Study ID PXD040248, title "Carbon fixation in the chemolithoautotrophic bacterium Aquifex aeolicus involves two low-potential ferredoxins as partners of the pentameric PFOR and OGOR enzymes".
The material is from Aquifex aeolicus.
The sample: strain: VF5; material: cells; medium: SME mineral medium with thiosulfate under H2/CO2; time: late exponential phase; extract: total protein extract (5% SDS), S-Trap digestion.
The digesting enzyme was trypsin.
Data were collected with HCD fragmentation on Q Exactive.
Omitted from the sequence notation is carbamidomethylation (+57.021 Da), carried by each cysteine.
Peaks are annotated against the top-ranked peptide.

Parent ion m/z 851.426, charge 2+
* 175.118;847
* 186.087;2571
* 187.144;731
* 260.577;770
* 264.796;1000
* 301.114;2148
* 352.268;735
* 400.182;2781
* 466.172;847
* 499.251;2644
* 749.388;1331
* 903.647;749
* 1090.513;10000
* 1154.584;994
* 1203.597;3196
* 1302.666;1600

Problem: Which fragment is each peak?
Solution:
175.118,y1
749.388,y6
1090.513,y9
1203.597,y10
1302.666,y11
186.087,b2
301.114,b3
400.182,b4
499.251,b5

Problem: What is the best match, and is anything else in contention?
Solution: NADVVLPEDTPVYNR
Certainty: 99%
Lower-ranked matches: none

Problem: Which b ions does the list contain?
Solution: b2, b3, b4 and b5.

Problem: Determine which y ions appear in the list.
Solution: y1, y6, y9, y10 and y11.

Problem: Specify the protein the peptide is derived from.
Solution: Cation transporting ATPase (E1-E2 family) (ctrA1, O66938), residues 174 to 188.

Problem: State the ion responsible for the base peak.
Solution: That's y9 at m/z 1090.513, in other words the last 9 residues (PEDTPVYNR), charge 1+.